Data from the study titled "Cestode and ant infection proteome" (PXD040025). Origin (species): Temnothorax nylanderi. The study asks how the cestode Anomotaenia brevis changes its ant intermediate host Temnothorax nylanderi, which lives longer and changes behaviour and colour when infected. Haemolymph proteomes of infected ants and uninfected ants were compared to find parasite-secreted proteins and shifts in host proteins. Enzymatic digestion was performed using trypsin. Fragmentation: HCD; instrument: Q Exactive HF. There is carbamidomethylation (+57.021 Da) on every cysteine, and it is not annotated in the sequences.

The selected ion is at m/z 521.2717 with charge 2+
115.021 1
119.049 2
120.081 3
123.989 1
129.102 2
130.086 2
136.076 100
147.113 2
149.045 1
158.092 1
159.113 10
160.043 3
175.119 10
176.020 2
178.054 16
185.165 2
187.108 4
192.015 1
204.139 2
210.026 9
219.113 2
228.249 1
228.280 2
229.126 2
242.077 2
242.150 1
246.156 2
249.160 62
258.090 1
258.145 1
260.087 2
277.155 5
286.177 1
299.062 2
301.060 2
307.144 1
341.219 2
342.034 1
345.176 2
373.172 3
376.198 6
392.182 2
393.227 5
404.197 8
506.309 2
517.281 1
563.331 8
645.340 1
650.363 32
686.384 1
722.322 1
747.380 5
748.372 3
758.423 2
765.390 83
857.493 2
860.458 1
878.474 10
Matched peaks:
m/z 175.12: y1 +R
m/z 246.16: y2 +A
m/z 393.23: y3 +F
m/z 506.31: y4 +I
m/z 563.33: y5 +G
m/z 650.36: y6 +S
m/z 765.39: y7 +D
m/z 878.47: y8 +I
m/z 277.16: b2 +YI
m/z 392.18: b3 +D
m/z 158.09: y1-NH3
m/z 376.20: y3-NH3
m/z 747.38: y7-H2O
m/z 860.46: y8-H2O
m/z 249.16: a2
m/z 219.11: internal FA
m/z 242.08: internal DSG-H2O
m/z 258.15: internal SGI
m/z 260.09: internal DSG
m/z 373.17: internal IDSG
m/z 120.08: imm. F
m/z 136.08: imm. Y
Best hit: YIDSGIFAR - 0.99
Mods: none | Chemical formula: C48H72N12O14 | Cleavages seen: 8 of 8 | Measured neutral mass: 1040.529 Da